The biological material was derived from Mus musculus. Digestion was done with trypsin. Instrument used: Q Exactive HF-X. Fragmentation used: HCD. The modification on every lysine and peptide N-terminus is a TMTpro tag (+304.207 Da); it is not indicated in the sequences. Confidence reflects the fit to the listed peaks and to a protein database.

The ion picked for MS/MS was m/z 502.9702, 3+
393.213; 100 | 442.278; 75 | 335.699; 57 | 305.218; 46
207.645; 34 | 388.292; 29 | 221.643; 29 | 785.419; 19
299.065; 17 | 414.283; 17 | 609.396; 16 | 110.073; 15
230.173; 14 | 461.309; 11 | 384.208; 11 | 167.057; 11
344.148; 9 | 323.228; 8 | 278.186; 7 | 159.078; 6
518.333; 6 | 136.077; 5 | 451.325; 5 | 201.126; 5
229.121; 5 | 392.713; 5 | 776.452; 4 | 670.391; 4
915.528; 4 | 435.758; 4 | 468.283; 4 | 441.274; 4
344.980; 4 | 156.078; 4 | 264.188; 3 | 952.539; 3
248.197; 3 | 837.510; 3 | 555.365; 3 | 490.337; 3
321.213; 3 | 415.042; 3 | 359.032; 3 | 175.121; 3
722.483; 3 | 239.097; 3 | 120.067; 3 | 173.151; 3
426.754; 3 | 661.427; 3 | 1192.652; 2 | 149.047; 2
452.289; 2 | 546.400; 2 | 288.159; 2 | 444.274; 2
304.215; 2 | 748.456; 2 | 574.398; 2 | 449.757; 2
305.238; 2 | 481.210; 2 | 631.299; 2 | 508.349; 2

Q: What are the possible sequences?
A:
- HLDDLKGT 99%

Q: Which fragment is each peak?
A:
immonium H: 110.07
y1: 120.07
y2-H2O: 159.08
internal LD-CO: 201.13
b1^2: 221.64
internal LD: 229.12
b2^2: 278.19
tag ion: 305.22
b3^2: 335.70
internal LDD: 344.15
b4-H2O^2: 384.21
b4^2: 393.21
a1: 414.28
b1: 442.28
b5^2: 449.76
internal KG: 490.34
internal LK: 546.40
b2: 555.37
y3: 609.40
internal DLK: 661.43
b3: 670.39
y4: 722.48
internal DDLK: 776.45
b4: 785.42
y5: 837.51
y6: 952.54

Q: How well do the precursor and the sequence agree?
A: The mass error is +12.5 ppm, as the calculated m/z is 502.9639.